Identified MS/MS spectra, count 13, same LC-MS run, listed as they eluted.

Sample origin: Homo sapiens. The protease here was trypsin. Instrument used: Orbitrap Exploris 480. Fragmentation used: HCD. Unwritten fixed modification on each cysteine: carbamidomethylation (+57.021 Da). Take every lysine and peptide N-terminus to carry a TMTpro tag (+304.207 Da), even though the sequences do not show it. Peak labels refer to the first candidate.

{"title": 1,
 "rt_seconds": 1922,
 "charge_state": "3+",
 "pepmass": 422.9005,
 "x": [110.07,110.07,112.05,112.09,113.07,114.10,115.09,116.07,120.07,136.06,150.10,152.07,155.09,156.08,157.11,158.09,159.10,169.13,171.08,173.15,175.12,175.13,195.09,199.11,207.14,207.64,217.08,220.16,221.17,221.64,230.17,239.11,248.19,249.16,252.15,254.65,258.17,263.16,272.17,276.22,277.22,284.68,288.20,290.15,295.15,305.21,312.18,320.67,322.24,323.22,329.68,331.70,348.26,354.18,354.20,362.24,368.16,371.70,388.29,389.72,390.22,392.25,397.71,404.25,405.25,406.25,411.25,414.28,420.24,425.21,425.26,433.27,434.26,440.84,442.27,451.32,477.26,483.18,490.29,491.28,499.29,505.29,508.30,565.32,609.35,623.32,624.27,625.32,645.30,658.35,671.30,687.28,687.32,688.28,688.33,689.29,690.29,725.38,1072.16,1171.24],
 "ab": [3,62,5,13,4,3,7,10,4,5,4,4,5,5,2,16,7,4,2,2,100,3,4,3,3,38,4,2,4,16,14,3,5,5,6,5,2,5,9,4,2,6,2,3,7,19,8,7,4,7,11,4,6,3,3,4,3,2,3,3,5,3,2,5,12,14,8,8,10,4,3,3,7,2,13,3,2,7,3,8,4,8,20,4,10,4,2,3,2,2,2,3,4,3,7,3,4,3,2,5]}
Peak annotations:
110.07 → immonium H
112.09 → immonium R-NH3
157.11 → y1-H2O
158.09 → y1-NH3
175.12 → y1
199.11 → int. TP
217.08 → int. TD
221.64 → b1++
254.65 → y4++
263.16 → b2-H2O++
295.15 → y2-NH3
305.21 → intact tag
312.18 → y2
320.67 → b3-H2O++
329.68 → b3++
354.18 → y6-NH3++
411.25 → y3
414.28 → a1
442.27 → b1
491.28 → y4-NH3
508.30 → y4
609.35 → y5
658.35 → b3
Peptide call: HTDTPVHR, confident
Calculated mass: 1265.6801 Da
Bond coverage: 6 of 7
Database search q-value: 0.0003

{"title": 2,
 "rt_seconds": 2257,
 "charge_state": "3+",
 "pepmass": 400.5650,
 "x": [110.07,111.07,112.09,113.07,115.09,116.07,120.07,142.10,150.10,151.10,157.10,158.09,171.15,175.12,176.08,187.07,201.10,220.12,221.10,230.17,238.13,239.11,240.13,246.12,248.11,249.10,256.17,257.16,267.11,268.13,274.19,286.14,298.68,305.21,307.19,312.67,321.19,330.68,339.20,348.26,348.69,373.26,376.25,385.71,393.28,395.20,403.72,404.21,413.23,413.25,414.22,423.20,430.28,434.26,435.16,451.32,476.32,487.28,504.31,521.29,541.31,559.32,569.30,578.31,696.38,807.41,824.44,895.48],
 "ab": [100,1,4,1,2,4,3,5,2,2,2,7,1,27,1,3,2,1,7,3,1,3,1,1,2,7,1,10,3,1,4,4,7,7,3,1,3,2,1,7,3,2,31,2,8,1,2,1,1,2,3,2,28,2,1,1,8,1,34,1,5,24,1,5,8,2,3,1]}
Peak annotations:
110.07 → immonium H
112.09 → immonium R-NH3
157.10 → int. GV
158.09 → y1-NH3
175.12 → y1
187.07 → int. EG
239.11 → int. HE-CO
249.10 → int. HE-H2O
256.17 → int. GVV
257.16 → y2-NH3
267.11 → int. HE
268.13 → int. EGV-H2O
274.19 → y2
286.14 → int. EGV
305.21 → intact tag
312.67 → b3-NH3++
321.19 → b3++
348.26 → a1
348.69 → y6++
373.26 → y3
376.25 → b1
385.71 → b4++
403.72 → y7-H2O++
404.21 → y7-NH3++
413.25 → y4-NH3
414.22 → b5++
423.20 → int. HEGV
430.28 → y4
476.32 → a2
487.28 → b2-NH3
504.31 → b2
541.31 → y5-H2O
559.32 → y5
696.38 → y6
807.41 → y7-NH3
824.44 → y7
Peptide call: AQHEGVVR, confident
Calculated mass: 1198.6743 Da
Bond coverage: 7 of 7
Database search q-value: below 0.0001

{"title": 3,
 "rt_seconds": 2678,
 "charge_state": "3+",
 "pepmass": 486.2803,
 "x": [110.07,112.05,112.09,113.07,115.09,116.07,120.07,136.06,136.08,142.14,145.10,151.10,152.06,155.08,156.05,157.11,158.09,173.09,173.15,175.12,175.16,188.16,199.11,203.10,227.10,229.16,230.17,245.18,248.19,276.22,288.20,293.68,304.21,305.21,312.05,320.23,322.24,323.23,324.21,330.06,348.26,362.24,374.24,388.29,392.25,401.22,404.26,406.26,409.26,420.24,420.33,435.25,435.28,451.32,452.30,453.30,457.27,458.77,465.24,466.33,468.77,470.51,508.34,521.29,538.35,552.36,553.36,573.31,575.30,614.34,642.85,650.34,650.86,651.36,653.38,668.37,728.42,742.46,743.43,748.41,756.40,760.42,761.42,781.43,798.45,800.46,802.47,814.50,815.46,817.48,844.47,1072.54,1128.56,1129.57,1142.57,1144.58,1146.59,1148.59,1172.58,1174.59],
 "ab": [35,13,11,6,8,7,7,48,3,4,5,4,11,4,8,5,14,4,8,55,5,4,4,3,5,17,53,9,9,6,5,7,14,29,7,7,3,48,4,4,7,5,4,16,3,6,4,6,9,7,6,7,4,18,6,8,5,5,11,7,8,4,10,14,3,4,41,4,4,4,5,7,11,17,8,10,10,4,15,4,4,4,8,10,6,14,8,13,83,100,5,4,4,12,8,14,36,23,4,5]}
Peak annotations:
112.09 → immonium R-NH3
157.11 → y1-H2O
158.09 → y1-NH3
175.12 → y1
304.21 → y2++
305.21 → intact tag
404.26 → y4++
406.26 → b1
468.77 → y5++
521.29 → b2
650.34 → b3
Peptide call: TDEAEKR, probable
Calculated mass: 1455.8179 Da
Bond coverage: 5 of 6
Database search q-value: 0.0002

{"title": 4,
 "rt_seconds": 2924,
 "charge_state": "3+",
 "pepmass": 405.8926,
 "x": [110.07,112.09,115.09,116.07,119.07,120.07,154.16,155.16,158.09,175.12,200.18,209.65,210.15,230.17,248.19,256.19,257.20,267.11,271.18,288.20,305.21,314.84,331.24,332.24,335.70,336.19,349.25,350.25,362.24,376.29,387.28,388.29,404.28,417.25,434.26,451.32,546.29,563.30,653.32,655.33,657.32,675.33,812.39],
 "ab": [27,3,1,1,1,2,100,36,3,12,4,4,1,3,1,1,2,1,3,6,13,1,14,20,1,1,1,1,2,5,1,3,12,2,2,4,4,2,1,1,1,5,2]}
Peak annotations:
110.07 → immonium H
112.09 → immonium R-NH3
158.09 → y1-NH3
175.12 → y1
271.18 → b2++
288.20 → y2
305.21 → intact tag
335.70 → b3++
376.29 → a1
404.28 → b1
417.25 → y3
546.29 → y4
657.32 → y5-H2O
675.33 → y5
812.39 → y6
Peptide call: VHEEEIR, confident
Calculated mass: 1214.6580 Da
Bond coverage: 6 of 6
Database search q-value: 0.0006

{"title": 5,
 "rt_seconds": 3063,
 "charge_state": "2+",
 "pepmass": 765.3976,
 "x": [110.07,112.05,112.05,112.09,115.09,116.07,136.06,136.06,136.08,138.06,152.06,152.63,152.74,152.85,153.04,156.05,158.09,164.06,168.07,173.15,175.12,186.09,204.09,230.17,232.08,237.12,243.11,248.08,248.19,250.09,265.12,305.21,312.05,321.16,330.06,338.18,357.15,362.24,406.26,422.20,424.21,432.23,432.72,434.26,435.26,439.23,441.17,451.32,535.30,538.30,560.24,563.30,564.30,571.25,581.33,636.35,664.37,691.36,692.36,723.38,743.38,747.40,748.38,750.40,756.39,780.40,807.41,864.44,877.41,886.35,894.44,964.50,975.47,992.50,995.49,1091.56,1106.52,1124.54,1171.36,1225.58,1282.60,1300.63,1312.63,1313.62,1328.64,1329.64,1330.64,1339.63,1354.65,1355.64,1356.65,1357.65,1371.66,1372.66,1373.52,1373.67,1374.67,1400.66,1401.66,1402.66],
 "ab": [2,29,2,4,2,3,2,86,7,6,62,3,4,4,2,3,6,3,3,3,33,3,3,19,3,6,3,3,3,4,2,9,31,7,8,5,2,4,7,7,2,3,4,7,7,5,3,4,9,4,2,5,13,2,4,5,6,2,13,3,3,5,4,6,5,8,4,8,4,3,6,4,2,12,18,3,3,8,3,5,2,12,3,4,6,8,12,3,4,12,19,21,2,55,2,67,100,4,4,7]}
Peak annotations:
112.09 → immonium R-NH3
136.08 → immonium Y
158.09 → y1-NH3
175.12 → y1
305.21 → intact tag
321.16 → y2-NH3
338.18 → y2
406.26 → b1
422.20 → y3-NH3
439.23 → y3
535.30 → b2
538.30 → y4
636.35 → b3
723.38 → y6
750.40 → b4
756.39 → precursor-H2O++
780.40 → y7
807.41 → b5
864.44 → b6
877.41 → y8-NH3
894.44 → y8
964.50 → a7
975.47 → b7-NH3
992.50 → b7
995.49 → y9
1091.56 → b8
1106.52 → y10-H2O
1124.54 → y10
Peptide call: TETNGGQVTYR, confident
Calculated mass: 1528.7806 Da
Bond coverage: 10 of 10
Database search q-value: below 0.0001

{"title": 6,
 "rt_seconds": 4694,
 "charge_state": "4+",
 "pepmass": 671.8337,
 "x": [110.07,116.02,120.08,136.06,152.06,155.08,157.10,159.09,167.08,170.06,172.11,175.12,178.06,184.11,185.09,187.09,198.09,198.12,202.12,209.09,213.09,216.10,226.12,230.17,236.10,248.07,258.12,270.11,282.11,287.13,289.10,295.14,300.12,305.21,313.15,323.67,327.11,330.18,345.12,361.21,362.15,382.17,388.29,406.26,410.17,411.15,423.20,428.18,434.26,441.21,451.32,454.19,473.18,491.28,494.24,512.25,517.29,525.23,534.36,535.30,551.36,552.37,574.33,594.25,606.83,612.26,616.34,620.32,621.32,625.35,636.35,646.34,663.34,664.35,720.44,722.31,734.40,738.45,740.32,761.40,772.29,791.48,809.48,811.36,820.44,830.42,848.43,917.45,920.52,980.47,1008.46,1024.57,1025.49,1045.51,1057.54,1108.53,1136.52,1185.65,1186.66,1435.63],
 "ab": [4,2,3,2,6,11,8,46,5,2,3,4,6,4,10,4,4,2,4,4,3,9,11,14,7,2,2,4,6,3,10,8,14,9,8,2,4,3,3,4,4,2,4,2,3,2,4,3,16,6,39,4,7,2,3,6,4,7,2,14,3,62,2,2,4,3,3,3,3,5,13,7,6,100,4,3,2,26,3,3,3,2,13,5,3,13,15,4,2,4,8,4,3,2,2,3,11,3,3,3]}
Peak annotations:
155.08 → int. PG
157.10 → int. PS-CO
159.09 → immonium W
167.08 → int. PS-H2O
185.09 → int. PS
198.09 → int. SQ-H2O
198.12 → int. QP-CO
213.09 → int. DP
216.10 → int. SQ
226.12 → int. QP
248.07 → int. SC
258.12 → int. AW
270.11 → int. DPG
282.11 → int. PSD-H2O
287.13 → int. ASQ
289.10 → int. CQ
295.14 → int. QPS-H2O
300.12 → int. PSD
305.21 → intact tag
313.15 → int. QPS
327.11 → int. PSC-H2O
345.12 → int. PSC
361.21 → y3-NH3++
406.26 → a1
428.18 → int. QPSD
434.26 → b1
441.21 → int. PGASQ
451.32 → y1
454.19 → int. PSDPG
473.18 → int. PSCQ
512.25 → int. PGASQA
517.29 → b2-H2O
525.23 → int. PSDPGA
534.36 → y2-H2O
535.30 → b2
552.37 → y2
616.34 → y9-H2O++
625.35 → y9++
636.35 → a3
646.34 → b3-H2O
664.35 → b3
720.44 → y3-H2O
738.45 → y3
761.40 → b4
791.48 → y4-H2O
809.48 → y4
820.44 → a5
830.42 → b5-H2O
848.43 → b5
920.52 → y5-NH3
980.47 → a6
1008.46 → b6
1024.57 → y6
1108.53 → a7
1136.52 → b7
1435.63 → b10
Peptide call: ETEPSCQPSDPGASQAWTK, confident
Calculated mass: 2683.3045 Da
Bond coverage: 13 of 18
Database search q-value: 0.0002

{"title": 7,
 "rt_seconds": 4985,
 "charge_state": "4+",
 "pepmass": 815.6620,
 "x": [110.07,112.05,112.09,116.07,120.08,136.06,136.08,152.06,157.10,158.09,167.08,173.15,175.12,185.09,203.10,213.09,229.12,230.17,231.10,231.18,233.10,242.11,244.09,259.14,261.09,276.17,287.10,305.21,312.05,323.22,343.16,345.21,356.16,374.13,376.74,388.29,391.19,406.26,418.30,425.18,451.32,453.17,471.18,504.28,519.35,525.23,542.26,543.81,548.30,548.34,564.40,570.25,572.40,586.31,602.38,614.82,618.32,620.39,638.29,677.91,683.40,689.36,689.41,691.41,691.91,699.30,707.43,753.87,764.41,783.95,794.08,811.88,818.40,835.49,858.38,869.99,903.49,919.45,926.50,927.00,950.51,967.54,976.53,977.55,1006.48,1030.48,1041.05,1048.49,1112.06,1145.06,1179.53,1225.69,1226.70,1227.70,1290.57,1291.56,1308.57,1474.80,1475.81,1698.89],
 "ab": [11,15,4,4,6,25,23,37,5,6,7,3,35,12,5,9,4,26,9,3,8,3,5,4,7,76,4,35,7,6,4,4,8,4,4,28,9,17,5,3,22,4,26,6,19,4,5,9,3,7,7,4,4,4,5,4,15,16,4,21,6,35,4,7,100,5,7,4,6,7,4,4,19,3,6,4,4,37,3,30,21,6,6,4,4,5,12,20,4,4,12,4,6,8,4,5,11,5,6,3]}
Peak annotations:
112.09 → immonium R-NH3
157.10 → int. PS-CO
158.09 → y1-NH3
167.08 → int. PS-H2O
175.12 → y1
185.09 → int. PS
203.10 → int. ET-CO
213.09 → int. ET-H2O
229.12 → int. VE
231.10 → int. ET
233.10 → int. EM-CO
242.11 → int. PSG
244.09 → int. QD
259.14 → y2-NH3
261.09 → int. EM
276.17 → y2
287.10 → int. GND
305.21 → intact tag
343.16 → int. NLD
356.16 → int. PSGN
374.13 → int. SGND
391.19 → y3
406.26 → b1
471.18 → int. PSGND
504.28 → y4
519.35 → b2
548.34 → int. DK
570.25 → int. PSGNDV
602.38 → b3-H2O
618.32 → y5
620.39 → b3
683.40 → b7-NH3++
689.36 → y6
689.41 → b4-H2O
691.91 → b7++
707.43 → b4
783.95 → b9++
818.40 → y7
835.49 → b5
919.45 → y8
927.00 → b12++
950.51 → b6
976.53 → b13++
1030.48 → y9-H2O
1041.05 → b14++
1048.49 → y9
1179.53 → y10
1290.57 → y11-H2O
1291.56 → y11-NH3
1308.57 → y11
Peptide call: TITSQDKPSGNDVEMETEANLDTR, confident
Calculated mass: 3258.6171 Da
Bond coverage: 20 of 23
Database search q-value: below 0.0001

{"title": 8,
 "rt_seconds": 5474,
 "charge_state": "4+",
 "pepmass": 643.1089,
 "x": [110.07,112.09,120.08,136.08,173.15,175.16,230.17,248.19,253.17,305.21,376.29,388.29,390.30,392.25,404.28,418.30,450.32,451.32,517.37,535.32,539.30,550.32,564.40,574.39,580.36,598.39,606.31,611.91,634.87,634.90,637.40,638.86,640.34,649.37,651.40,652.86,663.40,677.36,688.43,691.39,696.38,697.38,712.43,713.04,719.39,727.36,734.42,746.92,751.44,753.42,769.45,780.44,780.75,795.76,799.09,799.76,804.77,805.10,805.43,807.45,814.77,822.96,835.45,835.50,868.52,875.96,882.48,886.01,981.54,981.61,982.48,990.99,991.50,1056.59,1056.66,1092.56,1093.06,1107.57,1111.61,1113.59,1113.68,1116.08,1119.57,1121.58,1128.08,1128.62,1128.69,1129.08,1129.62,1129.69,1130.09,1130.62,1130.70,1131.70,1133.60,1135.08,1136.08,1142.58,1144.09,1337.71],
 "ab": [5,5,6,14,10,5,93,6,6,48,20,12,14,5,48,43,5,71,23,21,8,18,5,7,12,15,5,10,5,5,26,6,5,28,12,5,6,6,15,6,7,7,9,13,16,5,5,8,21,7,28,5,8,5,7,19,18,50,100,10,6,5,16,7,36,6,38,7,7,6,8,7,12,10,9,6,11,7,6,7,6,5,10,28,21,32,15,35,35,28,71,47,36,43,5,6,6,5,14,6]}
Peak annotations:
112.09 → immonium R-NH3
305.21 → intact tag
392.25 → b1
451.32 → y1
539.30 → b7++
550.32 → b3
580.36 → y2
640.34 → b14+++
651.40 → y3
652.86 → b9++
663.40 → b4
696.38 → b10++
697.38 → y9++
746.92 → y10++
780.44 → y4
875.96 → y12++
Peptide call: SSALREEVQSLREEAEK, probable
Calculated mass: 2568.4004 Da
Bond coverage: 12 of 16
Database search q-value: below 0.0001

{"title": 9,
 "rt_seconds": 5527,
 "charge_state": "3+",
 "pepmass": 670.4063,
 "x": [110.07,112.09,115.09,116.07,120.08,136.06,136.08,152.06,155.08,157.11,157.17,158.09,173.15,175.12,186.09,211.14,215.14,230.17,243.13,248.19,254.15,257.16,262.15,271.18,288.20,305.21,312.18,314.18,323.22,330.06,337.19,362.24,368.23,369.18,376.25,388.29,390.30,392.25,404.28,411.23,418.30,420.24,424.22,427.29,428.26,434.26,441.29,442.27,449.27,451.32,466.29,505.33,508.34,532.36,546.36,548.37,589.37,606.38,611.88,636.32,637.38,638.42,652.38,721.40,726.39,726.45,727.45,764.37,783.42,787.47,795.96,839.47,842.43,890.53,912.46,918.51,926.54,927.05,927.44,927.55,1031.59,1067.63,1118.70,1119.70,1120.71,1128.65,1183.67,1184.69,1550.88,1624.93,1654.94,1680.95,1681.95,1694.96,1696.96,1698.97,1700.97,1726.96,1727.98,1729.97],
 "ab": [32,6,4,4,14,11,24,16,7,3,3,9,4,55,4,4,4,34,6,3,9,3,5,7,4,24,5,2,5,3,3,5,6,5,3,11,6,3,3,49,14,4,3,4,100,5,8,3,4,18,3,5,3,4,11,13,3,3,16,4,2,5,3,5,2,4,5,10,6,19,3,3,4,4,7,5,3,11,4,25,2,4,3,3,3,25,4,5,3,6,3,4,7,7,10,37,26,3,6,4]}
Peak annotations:
112.09 → immonium R-NH3
157.11 → y1-H2O
158.09 → y1-NH3
175.12 → y1
271.18 → y2-NH3
288.20 → y2
305.21 → intact tag
362.24 → b1
441.29 → b3++
449.27 → b2
546.36 → b5++
589.37 → y5
611.88 → b6++
787.47 → y7
795.96 → b10-H2O++
918.51 → y8
1031.59 → y9
1128.65 → y10
Peptide call: GSKPLMPTSTILR, confident
Calculated mass: 2008.2000 Da
Bond coverage: 9 of 12
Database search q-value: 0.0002

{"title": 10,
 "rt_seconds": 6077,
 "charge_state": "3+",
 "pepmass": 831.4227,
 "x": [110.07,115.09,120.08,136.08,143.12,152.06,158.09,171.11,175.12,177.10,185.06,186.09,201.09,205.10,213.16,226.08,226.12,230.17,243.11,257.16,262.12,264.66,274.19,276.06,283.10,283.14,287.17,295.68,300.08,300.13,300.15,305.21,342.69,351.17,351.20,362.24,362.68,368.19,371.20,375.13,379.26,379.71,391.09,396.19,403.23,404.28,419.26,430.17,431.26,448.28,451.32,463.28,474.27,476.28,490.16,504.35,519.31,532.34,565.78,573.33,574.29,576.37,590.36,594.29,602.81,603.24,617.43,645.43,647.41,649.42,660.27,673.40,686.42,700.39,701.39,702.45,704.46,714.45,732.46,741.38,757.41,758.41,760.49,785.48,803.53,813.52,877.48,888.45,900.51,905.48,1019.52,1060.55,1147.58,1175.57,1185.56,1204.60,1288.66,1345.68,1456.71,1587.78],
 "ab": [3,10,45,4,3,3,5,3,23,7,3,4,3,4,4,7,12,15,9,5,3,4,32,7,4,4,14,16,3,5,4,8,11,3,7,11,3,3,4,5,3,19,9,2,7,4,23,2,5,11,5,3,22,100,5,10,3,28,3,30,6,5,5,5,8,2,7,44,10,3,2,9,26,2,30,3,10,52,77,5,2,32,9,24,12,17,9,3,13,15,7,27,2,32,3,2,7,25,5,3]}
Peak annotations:
120.08 → immonium F
143.12 → int. GL-CO
158.09 → y1-NH3
171.11 → int. GL
175.12 → y1
177.10 → int. GF-CO
186.09 → int. QG
201.09 → int. AE
205.10 → int. GF
213.16 → int. VI
226.12 → int. PQ
243.11 → int. NQ
257.16 → y2-NH3
262.12 → int. FN
274.19 → y2
276.06 → int. DC
283.14 → int. PQG
287.17 → y5++
300.13 → int. NQG
300.15 → int. VAE
305.21 → intact tag
362.24 → b1
375.13 → int. CDV
391.09 → int. DCD
403.23 → y3
448.28 → a2
474.27 → y4
476.28 → b2
490.16 → int. DCDV
573.33 → b3
673.40 → a4
686.42 → y6
701.39 → b4
741.38 → b5-NH3
758.41 → b5
785.48 → y7
877.48 → a6
888.45 → b6-NH3
900.51 → y8
905.48 → b6
1019.52 → b7
1060.55 → y9
1147.58 → b8
1175.57 → y10
1204.60 → b9
1288.66 → y11
1345.68 → y12
1456.71 → y13-NH3
1587.78 → y14
Peptide call: GNPQGFNQGLDCDVIVAEVR, confident
Calculated mass: 2491.2450 Da
Bond coverage: 19 of 19
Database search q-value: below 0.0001

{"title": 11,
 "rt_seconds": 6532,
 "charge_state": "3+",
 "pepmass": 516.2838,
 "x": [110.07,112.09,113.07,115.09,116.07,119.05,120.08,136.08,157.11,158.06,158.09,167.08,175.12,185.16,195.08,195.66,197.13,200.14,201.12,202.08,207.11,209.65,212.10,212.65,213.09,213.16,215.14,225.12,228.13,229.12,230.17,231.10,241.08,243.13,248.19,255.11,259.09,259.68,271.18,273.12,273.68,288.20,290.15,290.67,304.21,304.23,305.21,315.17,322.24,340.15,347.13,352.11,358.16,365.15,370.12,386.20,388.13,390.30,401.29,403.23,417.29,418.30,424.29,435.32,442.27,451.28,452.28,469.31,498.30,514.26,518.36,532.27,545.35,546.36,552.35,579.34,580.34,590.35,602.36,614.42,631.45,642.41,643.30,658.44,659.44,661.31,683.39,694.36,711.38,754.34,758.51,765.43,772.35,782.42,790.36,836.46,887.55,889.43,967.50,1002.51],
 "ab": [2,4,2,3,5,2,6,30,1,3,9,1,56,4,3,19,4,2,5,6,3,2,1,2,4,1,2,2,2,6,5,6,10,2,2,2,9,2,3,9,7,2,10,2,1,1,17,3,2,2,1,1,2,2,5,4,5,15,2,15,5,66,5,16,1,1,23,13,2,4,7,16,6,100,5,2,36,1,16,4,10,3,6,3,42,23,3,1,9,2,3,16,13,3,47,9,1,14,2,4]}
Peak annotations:
112.09 → immonium R-NH3
120.08 → immonium F
136.08 → immonium Y
157.11 → y1-H2O
158.09 → y1-NH3
175.12 → y1
271.18 → y2-NH3
288.20 → y2
305.21 → intact tag
315.17 → int. SNL
347.13 → int. YSN-H2O
365.15 → int. YSN
401.29 → y3
424.29 → a1
452.28 → b1
498.30 → y4-NH3
552.35 → a2
580.34 → b2
602.36 → y5
683.39 → a3
694.36 → b3-NH3
711.38 → b3
765.43 → y6
782.42 → b4
836.46 → y7
967.50 → y8
Peptide call: FQMAYSNLLR, confident
Calculated mass: 1545.8298 Da
Bond coverage: 8 of 9
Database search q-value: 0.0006
Likely co-fragmented peptide: IQLVEEELDR [z=3] - y2 290.15, y3 403.23, y4 532.27, b2 546.36, b3 659.44, y5 661.31, b4 758.51, y6 790.36, b5 887.55, y7 889.43, y8 1002.51

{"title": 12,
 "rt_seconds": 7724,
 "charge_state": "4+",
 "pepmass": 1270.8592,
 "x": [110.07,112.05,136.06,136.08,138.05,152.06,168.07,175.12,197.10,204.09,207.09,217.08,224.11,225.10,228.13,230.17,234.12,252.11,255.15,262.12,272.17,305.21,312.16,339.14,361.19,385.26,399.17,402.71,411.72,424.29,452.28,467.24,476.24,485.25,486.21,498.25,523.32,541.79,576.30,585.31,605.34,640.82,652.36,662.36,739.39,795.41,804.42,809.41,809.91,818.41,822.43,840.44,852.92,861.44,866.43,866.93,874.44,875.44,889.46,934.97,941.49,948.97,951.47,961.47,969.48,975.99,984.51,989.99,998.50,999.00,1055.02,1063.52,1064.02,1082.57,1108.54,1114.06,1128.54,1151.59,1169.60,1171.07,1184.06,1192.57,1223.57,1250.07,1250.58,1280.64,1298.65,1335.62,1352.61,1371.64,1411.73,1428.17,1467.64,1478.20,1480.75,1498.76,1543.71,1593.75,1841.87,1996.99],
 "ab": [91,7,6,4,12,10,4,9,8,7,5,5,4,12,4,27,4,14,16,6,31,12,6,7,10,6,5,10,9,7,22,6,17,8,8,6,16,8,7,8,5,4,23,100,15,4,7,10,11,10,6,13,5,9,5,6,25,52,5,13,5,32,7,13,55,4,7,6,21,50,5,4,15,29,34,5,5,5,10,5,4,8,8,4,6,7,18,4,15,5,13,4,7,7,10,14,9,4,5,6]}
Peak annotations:
110.07 → immonium H
136.08 → immonium Y
175.12 → y1
197.10 → int. SH-CO
207.09 → int. SH-H2O
217.08 → int. ES
224.11 → int. HN-CO
225.10 → int. SH
228.13 → int. NL
234.12 → int. NF-CO
252.11 → int. HN
255.15 → y2-NH3
262.12 → int. NF
272.17 → y2
305.21 → intact tag
339.14 → int. SHN
361.19 → int. NFV
385.26 → y3
399.17 → int. HNF
424.29 → a1
452.28 → b1
486.21 → int. SHNF
498.25 → int. HNFV
523.32 → b2
605.34 → y5
652.36 → b3
662.36 → y6
739.39 → b4
809.41 → b12-H2O++
809.91 → b12-H2O++ M+1
818.41 → b12++
822.43 → b5-H2O
840.44 → b5
866.43 → b13-H2O++
866.93 → b13-NH3++
874.44 → y8
875.44 → b13++
889.46 → int. PKDED
941.49 → a6
948.97 → b14++
951.47 → b6-H2O
961.47 → y9
969.48 → b6
989.99 → b15-NH3++
998.50 → b15++
999.00 → y15++
1055.02 → b16-H2O++
1063.52 → y16++
1064.02 → b16++
1082.57 → b7
1108.54 → y10
1151.59 → b8-H2O
1169.60 → b8
1184.06 → y18-NH3++
1192.57 → y18++
1223.57 → y11
1250.07 → y19++
1250.58 → y19++ M+1
1280.64 → b9-H2O
1298.65 → b9
1352.61 → y12
1411.73 → b10
1428.17 → y22++
1467.64 → y13
1478.20 → b23++
1480.75 → b11-H2O
1498.76 → b11
1543.71 → y38+++
1996.99 → y15
Peptide call: FAESTEISELSHNFVMVNLEDEEEPKDEDFSPDGGYIPR, confident
Calculated mass: 5079.4105 Da
Bond coverage: 32 of 38
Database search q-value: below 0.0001

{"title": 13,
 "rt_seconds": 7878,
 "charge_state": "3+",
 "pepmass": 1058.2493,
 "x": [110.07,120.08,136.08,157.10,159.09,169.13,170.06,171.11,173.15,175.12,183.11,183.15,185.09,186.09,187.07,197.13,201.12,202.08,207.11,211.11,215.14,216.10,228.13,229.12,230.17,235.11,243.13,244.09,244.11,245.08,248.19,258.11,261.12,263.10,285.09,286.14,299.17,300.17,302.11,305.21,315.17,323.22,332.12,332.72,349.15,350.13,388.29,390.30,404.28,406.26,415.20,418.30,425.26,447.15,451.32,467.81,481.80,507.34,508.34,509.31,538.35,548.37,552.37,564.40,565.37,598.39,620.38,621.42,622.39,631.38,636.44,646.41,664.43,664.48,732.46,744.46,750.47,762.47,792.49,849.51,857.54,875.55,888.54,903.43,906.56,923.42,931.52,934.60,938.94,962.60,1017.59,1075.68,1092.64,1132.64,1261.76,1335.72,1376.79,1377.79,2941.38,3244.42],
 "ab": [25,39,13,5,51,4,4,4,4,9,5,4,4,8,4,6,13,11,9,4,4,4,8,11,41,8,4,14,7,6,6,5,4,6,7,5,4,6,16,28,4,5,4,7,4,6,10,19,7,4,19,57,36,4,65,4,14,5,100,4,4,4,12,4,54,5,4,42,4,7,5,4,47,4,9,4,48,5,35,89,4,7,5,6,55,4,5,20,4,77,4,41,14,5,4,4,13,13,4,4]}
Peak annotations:
120.08 → immonium F
157.10 → int. GV
159.09 → immonium W
171.11 → int. GI
186.09 → int. QG
201.12 → int. DI-CO
202.08 → int. NS
207.11 → int. SF-CO
215.14 → int. EL-CO
216.10 → int. DQ-CO
228.13 → int. VQ
229.12 → int. DI
235.11 → int. SF
243.13 → int. EL
244.09 → int. DQ
244.11 → int. WG
263.10 → int. FD
286.14 → int. GVE
299.17 → int. QGI
300.17 → int. IW
302.11 → int. WD
305.21 → intact tag
315.17 → int. INS
332.12 → int. SFD-H2O
349.15 → int. NSF
350.13 → int. SFD
390.30 → a1
415.20 → int. IWD
418.30 → b1
451.32 → y1
508.34 → y2
565.37 → b2
621.42 → y3
636.44 → a3
664.43 → b3
732.46 → y4-H2O
750.47 → y4
792.49 → b4
849.51 → b5
888.54 → y6-H2O
906.56 → y6
934.60 → a6
962.60 → b6
1075.68 → b7
1092.64 → y7
1261.76 → b8
1335.72 → y9
1376.79 → b9
1377.79 → b9 M+1
Peptide call: IFVQGIIWDINSFDQWGVELGK, confident
Calculated mass: 3171.7254 Da
Bond coverage: 16 of 21
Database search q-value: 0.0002